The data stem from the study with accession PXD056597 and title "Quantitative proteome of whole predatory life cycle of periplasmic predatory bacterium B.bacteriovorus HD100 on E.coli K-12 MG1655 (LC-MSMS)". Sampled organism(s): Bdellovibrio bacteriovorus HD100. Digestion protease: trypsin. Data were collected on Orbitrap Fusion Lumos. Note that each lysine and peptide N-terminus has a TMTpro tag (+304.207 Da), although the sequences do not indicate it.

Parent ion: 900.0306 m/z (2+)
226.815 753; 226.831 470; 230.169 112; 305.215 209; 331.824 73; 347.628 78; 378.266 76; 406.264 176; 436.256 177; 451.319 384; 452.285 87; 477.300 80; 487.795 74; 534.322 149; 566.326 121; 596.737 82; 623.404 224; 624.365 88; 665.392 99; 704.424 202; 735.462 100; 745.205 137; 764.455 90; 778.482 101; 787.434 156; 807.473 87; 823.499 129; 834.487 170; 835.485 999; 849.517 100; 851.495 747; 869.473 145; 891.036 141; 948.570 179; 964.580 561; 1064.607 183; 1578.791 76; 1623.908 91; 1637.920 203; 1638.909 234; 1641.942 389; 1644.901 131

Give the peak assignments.
tag ion 305.215, a1 378.266, b1 406.264, y1 451.319, b2 477.300, b3 534.322, y3 623.404, y9-H2O++ 624.365, b5 704.424, a6 823.499, y5 835.485, b6 851.495, p-H2O++ 891.036, y6 948.570, b7 964.580

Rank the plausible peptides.
TAGGLFIPDTAK
Estimated confidence: almost certain, 99%

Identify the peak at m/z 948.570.
You are looking at y6 at m/z 948.570, which corresponds to the last 6 residues (IPDTAK), charge 1+.

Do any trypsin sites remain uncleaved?
No, none.

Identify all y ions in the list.
y1, y3, y5 and y6.

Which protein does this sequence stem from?
Co-chaperonin GroES (groES, Q6MRI2), residues 26 to 37.